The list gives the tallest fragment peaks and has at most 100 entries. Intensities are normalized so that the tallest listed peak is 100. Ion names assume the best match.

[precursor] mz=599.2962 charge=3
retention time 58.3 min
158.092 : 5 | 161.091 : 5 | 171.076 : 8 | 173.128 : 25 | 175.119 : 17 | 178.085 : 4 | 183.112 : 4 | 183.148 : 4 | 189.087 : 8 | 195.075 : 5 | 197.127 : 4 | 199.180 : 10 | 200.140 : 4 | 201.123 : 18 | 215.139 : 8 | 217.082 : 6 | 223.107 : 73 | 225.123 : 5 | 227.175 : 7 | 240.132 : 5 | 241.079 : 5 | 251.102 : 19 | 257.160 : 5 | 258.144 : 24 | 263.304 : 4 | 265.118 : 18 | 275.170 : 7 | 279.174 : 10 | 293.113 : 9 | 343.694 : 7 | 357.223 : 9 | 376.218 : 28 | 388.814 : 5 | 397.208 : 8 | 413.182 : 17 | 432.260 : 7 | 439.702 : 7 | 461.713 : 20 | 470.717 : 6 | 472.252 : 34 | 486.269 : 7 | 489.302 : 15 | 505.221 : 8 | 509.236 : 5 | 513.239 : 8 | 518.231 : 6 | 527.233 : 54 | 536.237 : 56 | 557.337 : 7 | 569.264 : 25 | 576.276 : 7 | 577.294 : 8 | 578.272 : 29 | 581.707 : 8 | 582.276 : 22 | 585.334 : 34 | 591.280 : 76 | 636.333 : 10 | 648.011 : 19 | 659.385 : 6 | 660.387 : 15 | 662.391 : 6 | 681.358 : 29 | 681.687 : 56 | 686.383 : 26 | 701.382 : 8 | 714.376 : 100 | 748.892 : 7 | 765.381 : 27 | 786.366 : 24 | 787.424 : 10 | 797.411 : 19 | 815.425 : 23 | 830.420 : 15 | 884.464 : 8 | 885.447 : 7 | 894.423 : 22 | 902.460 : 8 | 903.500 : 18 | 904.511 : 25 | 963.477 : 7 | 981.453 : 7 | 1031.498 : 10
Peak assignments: 275.170: y2+ +QK, 376.218: y3+ +T, 489.302: y4+ +L, 636.333: y5+ +M(+15.99), 765.381: y6+ +E, 894.423: y7+ +E, 981.453: y8+ +S, 201.123: b2+ +SI, 357.223: b3+ +R, 472.252: b4+ +D, 585.334: b5+ +I, 714.376: b6+ +E, 815.425: b7+ +T, 902.460: b8+ +S, 1031.498: b9+ +E, 257.160: y2-H2O+, 258.144: y2-NH3+, 701.382: y6-CH4SO+, 830.420: y7-CH4SO+, 183.112: b2-H2O+, 797.411: b7-H2O+, 173.128: a2+, 557.337: a5+, 686.383: a6+, 787.424: a7+
Best hit: SIRDIETSEEM(+15.99)LTQK
Probability: 99%
Not ruled out: none found
Modified residues: oxidation on M11 | Chemical formula: C73H126N20O30S | Cleavages seen: 12 of 14 | Source protein: Inhibitor of nuclear factor kappa-B kinase-interacting protein (Ikbip, Q9DBZ1) | Location: 127-141 | Organism: Mus musculus | Neutral mass: 1794.867 Da

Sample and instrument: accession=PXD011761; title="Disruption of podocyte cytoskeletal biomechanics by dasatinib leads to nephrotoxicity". Biological source: Mus musculus. Experimental condition: strain: conditionally immortalized mouse podocyte line; material: differentiated podocytes (cultured cells); treatment: dasatinib; dose: 2 µM; time: 1 h treatment; extract: phosphotyrosine immunoprecipitation, in-gel trypsin digest. Proteins were cut into peptides with trypsin. Data were collected on Q Exactive.